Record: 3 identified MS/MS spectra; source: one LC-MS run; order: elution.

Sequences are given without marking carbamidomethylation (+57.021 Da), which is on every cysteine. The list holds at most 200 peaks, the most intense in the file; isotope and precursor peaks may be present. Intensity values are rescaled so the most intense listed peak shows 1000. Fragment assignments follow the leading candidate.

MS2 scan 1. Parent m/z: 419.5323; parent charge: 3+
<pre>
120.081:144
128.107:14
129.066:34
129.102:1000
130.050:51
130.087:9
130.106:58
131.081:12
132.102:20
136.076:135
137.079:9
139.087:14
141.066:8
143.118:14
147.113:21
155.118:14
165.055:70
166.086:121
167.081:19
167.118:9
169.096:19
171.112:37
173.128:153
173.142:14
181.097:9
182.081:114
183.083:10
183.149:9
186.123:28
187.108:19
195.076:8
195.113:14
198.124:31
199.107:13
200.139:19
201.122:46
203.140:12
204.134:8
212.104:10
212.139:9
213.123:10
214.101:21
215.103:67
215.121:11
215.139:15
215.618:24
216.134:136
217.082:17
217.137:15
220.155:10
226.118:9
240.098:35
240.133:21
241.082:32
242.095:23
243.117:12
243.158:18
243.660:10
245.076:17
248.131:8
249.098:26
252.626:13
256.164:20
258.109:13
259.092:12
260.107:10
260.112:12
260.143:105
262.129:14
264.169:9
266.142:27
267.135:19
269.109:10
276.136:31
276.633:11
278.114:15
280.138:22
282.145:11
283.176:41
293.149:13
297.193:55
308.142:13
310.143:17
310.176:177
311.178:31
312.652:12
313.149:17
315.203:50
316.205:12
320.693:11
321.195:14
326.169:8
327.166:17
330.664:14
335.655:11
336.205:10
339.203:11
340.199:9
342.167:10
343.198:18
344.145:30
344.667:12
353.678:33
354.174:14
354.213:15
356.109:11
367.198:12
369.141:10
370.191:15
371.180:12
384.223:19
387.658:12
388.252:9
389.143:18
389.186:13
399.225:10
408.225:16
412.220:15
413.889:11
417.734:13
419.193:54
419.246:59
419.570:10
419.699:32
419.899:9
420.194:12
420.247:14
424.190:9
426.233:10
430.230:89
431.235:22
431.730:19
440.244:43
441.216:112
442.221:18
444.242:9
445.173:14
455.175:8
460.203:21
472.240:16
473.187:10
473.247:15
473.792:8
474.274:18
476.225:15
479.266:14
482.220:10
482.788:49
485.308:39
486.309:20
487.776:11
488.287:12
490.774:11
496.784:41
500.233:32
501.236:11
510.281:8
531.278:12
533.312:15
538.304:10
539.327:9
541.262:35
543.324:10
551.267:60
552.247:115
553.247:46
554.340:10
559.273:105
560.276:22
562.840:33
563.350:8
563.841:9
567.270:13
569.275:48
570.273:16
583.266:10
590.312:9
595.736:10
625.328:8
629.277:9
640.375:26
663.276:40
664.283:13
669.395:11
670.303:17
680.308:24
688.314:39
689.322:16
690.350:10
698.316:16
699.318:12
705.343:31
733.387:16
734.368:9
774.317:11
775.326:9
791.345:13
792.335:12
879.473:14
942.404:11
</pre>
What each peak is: 182.081 = y1 +Y, 310.176 = y2 +K, 441.216 = y3 +M, 569.275 = y4 +Q, 698.316 = y5 +E, 216.134 = b2 +SK, 315.203 = b3 +V, 430.230 = b4 +D, 215.618 = b4++, 559.273 = b5 +E, 280.138 = b5++, 688.314 = b6 +E, 293.149 = y2-NH3, 424.190 = y3-NH3, 551.267 = y4-H2O, 552.247 = y4-NH3, 680.308 = y5-H2O, 198.124 = b2-H2O, 199.107 = b2-NH3, 297.193 = b3-H2O, 412.220 = b4-H2O, 541.262 = b5-H2O, 670.303 = b6-H2O, 335.655 = b6-H2O++, 531.278 = a5, 343.198 = internal-KVD, 344.145 = internal-VDE, 472.240 = internal-KVDE, 473.187 = internal-VDEE, 136.076 = imm(Y), 137.079 = imm(Y) isotope, 183.083 = y1 isotope, 217.137 = b2 isotope, 311.178 = y2 isotope, 316.205 = b3 isotope, 431.235 = b4 isotope, 442.221 = y3 isotope, 553.247 = y4-NH3 isotope, 560.276 = b5 isotope, 570.273 = y4 isotope, 689.322 = b6 isotope, 699.318 = y5 isotope
Peptide: SKVDEEQMKY, very high, 99%
Formula: C53H85N13O20S
Precursor error: -0.3 ppm
Intensity explained: 30%
Backbone bonds with an ion: 8 of 9
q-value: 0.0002
From protein: X-ray repair cross-complementing protein 5 (XRCC5, P13010)
Protein positions: 324-333
Order not fixed by the main ion series: S1-K2

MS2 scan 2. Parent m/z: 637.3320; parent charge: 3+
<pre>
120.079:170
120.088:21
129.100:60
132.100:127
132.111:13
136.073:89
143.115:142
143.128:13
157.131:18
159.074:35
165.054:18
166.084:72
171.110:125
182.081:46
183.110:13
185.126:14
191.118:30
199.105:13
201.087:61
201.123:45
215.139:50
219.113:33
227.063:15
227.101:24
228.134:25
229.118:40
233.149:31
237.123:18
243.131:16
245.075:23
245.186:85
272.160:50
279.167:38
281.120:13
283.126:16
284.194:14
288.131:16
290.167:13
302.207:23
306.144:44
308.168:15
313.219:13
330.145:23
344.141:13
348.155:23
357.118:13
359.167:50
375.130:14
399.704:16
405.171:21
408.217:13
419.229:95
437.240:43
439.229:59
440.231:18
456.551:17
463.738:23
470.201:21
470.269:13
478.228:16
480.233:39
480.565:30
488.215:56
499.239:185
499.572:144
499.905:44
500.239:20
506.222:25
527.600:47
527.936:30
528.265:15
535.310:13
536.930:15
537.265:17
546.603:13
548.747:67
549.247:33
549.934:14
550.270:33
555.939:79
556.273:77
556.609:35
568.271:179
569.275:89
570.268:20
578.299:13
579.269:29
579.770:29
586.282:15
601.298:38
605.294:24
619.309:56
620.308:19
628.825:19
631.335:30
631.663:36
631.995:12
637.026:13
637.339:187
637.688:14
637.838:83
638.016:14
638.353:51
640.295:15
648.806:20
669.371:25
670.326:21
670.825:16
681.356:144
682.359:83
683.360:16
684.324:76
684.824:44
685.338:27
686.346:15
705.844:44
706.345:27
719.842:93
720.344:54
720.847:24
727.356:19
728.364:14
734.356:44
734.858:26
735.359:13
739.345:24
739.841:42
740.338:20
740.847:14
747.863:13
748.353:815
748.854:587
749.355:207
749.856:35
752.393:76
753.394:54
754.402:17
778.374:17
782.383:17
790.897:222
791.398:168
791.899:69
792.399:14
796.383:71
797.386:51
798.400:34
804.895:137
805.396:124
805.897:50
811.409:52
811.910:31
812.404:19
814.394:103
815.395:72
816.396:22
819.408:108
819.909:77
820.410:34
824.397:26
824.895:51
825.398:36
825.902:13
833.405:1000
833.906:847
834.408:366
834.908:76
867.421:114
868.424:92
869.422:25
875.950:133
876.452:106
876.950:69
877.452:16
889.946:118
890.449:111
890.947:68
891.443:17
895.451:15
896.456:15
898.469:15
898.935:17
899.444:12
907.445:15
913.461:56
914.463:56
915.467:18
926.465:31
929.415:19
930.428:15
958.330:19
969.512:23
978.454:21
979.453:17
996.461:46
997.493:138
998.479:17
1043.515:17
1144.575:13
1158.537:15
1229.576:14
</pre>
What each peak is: 132.100 = y1 +L, 245.186 = y2 +L, 302.207 = y3 +G, 359.167 = b3 +SRD, 548.747 = b10++, 605.294 = b11++ +L, 648.806 = b12++ +S, 684.324 = b13++ +A, 719.842 = b14++ +A, 748.353 = b15++ +G, 804.895 = b16++ +I, 833.405 = b17++ +G, 889.946 = b18++ +L, 284.194 = y3-H2O, 640.295 = b12-NH3++, 739.345 = b15-H2O++, 739.841 = b15-NH3++, 796.383 = b16-NH3++, 824.397 = b17-H2O++, 824.895 = b17-NH3++, 201.123 = internal-LS, 228.134 = internal-GIG, 272.160 = internal-LSA, 549.247 = b10++ isotope, 684.824 = b13++ isotope, 720.344 = b14++ isotope, 720.847 = b14++ 2nd isotope, 740.338 = b15-NH3++ isotope, 748.854 = b15++ isotope, 749.355 = b15++ 2nd isotope, 749.856 = b15++ 3rd isotope, 805.396 = b16++ isotope, 805.897 = b16++ 2nd isotope, 825.398 = b17-NH3++ isotope, 825.902 = b17-NH3++ 2nd isotope, 833.906 = b17++ isotope, 834.408 = b17++ 2nd isotope, 834.908 = b17++ 3rd isotope, 890.449 = b18++ isotope, 890.947 = b18++ 2nd isotope, 891.443 = b18++ 3rd isotope
Peptide: SRDSQGHGRDLSAAGIGLL, very high, 99%
Formula: C78H132N28O28
Precursor error: -1.3 ppm
Intensity explained: 46%
Backbone bonds with an ion: 10 of 18
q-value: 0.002
From protein: Matrin-3 (MATR3, P43243)
Protein positions: 11-29
Order not fixed by the main ion series: S1-D3, S4-D10
Looks chimeric with: IDGPKDTSVEDALERTY/3 at m/z 636.98, with 182.081 = y1, 229.118 = b2, 283.126 = y2, 439.229 = y3, 568.271 = y4, 681.356 = y5, 727.356 = b7, 752.393 = y6, 814.394 = b8, 867.421 = y7, 913.461 = b9, 996.461 = y8

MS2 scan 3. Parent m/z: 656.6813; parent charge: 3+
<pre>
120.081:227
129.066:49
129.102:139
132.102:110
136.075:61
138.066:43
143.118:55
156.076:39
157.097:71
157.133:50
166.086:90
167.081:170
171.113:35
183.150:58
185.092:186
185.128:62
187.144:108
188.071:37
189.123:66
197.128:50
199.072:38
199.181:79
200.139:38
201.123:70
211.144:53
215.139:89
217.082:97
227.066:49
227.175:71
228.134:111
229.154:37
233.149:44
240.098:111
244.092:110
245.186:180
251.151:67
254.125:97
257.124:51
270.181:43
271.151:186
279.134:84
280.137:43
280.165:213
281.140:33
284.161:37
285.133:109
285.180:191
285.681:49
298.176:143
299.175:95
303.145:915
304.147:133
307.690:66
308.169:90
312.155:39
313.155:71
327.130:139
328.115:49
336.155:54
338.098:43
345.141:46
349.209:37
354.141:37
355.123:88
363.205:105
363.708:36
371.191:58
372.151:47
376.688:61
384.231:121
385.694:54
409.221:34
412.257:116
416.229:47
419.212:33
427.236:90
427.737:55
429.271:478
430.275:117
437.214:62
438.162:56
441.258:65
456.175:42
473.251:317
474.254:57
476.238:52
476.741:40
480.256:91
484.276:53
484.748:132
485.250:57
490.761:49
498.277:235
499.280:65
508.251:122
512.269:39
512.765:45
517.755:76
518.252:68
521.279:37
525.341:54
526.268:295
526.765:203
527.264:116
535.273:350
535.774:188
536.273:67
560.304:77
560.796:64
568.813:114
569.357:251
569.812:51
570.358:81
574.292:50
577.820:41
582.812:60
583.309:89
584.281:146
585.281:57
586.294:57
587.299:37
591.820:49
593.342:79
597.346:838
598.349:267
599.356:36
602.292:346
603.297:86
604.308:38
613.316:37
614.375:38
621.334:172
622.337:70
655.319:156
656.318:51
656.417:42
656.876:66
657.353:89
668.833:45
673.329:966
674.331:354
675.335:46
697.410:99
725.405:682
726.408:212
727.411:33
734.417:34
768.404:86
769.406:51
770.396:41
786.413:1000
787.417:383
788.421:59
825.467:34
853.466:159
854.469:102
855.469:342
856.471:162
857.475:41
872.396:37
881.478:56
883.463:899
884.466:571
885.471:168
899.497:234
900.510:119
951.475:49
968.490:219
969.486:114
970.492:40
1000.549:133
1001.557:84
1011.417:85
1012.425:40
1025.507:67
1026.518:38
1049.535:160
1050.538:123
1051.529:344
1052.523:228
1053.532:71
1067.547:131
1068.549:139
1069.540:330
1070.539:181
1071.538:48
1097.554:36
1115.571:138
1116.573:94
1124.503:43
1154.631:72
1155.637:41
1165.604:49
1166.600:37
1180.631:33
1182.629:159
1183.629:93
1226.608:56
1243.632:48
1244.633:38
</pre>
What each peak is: 166.086 = y1 +F, 303.145 = y2 +H, 416.229 = y3 +L, 473.251 = y4 +G, 602.292 = y5 +E, 673.329 = y6 +A, 786.413 = y7 +L, 899.497 = y8 +I, 1000.549 = y9 +T, 1115.571 = y10 +D, 1243.632 = y11 +Q, 271.151 = b2 +NR, 384.231 = b3 +I, 441.258 = b4 +G, 498.277 = b5 +G, 597.346 = b6 +V, 299.175 = b6++, 725.405 = b7 +Q, 363.205 = b7++, 853.466 = b8 +Q, 427.236 = b8++, 968.490 = b9 +D, 484.748 = b9++, 1069.540 = b10 +T, 535.273 = b10++, 1182.629 = b11 +I, 591.820 = b11++, 285.133 = y2-H2O, 584.281 = y5-H2O, 768.404 = y7-H2O, 1097.554 = y10-H2O, 1226.608 = y11-NH3, 613.316 = y11-H2O++, 254.125 = b2-NH3, 476.238 = b9-NH3++, 1051.529 = b10-H2O, 526.268 = b10-H2O++, 1165.604 = b11-NH3, 582.812 = b11-H2O++, 697.410 = a7, 825.467 = a8, 1154.631 = a11, 129.102 = internal-GV-CO, 143.118 = internal-IG-CO, 157.097 = internal-GV, 157.133 = internal-LA-CO, 171.113 = internal-IG, 185.128 = internal-LA, 187.144 = internal-TI-CO, 197.128 = internal-TI-H2O, 199.072 = internal-DT-H2O, 199.181 = internal-IL-CO, 200.139 = internal-VQ-CO, 215.139 = internal-TI, 217.082 = internal-DT, 227.175 = internal-IL, 228.134 = internal-VQ, 244.092 = internal-QD, 251.151 = internal-LH, 257.124 = internal-QQ, 308.169 = internal-GLH, 327.130 = internal-QDT-H2O, 345.141 = internal-QDT, 371.191 = internal-LAEG, 372.151 = internal-QQD, 437.214 = internal-EGLH, 120.081 = imm(F), 304.147 = y2 isotope, 363.708 = b7++ isotope, 427.737 = b8++ isotope, 474.254 = y4 isotope, 476.741 = b9-NH3++ isotope, 485.250 = b9++ isotope, 499.280 = b5 isotope, 526.765 = b10-H2O++ isotope, 527.264 = b10-H2O++ 2nd isotope, 535.774 = b10++ isotope, 536.273 = b10++ 2nd isotope, 585.281 = y5-H2O isotope, 598.349 = b6 isotope, 599.356 = b6 2nd isotope, 603.297 = y5 isotope, 674.331 = y6 isotope, 675.335 = y6 2nd isotope, 726.408 = b7 isotope, 727.411 = b7 2nd isotope, 769.406 = y7-H2O isotope, 787.417 = y7 isotope, 788.421 = y7 2nd isotope, 854.469 = b8 isotope, 969.486 = b9 isotope, 970.492 = b9 2nd isotope, 1001.557 = y9 isotope, 1052.523 = b10-H2O isotope, 1053.532 = b10-H2O 2nd isotope, 1070.539 = b10 isotope, 1071.538 = b10 2nd isotope, 1116.573 = y10 isotope, 1155.637 = a11 isotope, 1166.600 = b11-NH3 isotope, 1183.629 = b11 isotope, 1244.633 = y11 isotope
Peptide: NRIGGVQQDTILAEGLHF, very high, 99%
Formula: C86H138N26O27
Precursor error: -0.2 ppm
Intensity explained: 62%
Backbone bonds with an ion: 16 of 17
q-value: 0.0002
From protein: Prohibitin-2 (PHB2, Q99623)
Protein positions: 53-70
Order not fixed by the main ion series: N1-R2

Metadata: organism=Homo sapiens. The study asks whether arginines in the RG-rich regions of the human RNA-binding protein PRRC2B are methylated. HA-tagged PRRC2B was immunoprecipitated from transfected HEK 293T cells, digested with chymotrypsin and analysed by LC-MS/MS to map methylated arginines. The sample: strain: HEK 293T; extract: chymotrypsin digest. The digesting enzyme was chymotrypsin. Spectra from Q Exactive, fragmentation method HCD.